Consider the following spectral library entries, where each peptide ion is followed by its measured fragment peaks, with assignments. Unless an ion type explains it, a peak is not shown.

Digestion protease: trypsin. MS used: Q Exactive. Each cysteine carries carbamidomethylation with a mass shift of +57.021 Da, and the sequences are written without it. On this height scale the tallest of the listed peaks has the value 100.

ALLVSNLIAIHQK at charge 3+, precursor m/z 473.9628
mass=110.072;height=29 imm(H)
mass=129.103;height=20 y1-H2O
mass=130.086;height=6 y1-NH3
mass=147.113;height=11 y1
mass=157.134;height=100 a2
mass=185.129;height=41 b2
mass=257.162;height=12 y2-H2O
mass=258.145;height=21 y2-NH3
mass=275.172;height=10 y2
mass=298.212;height=6 b3
mass=301.151;height=7 internal VSN
mass=315.168;height=20 internal SNL
mass=322.189;height=12 internal AIH
mass=379.209;height=3 internal IHQ
mass=412.230;height=43 y3
mass=414.234;height=5 internal LVSN
mass=435.272;height=4 internal IAIH
mass=450.246;height=9 internal AIHQ
mass=525.317;height=13 y4
mass=596.354;height=47 y5
mass=709.436;height=29 y6
mass=822.520;height=7 y7
mass=936.558;height=4 y8
How sure: secure, 99%

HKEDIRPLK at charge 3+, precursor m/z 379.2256
mass=101.108;height=3 imm(K)
mass=102.055;height=7 imm(E)
mass=110.072;height=100 imm(H)
mass=129.103;height=79 y1-H2O
mass=130.087;height=36 y1-NH3
mass=147.113;height=44 y1
mass=266.162;height=4 b2
mass=390.211;height=4 b6²⁺
mass=480.330;height=5 internal IRPL
mass=510.231;height=6 b4
mass=513.353;height=2 y4
mass=626.436;height=6 y5
How sure: secure, 99%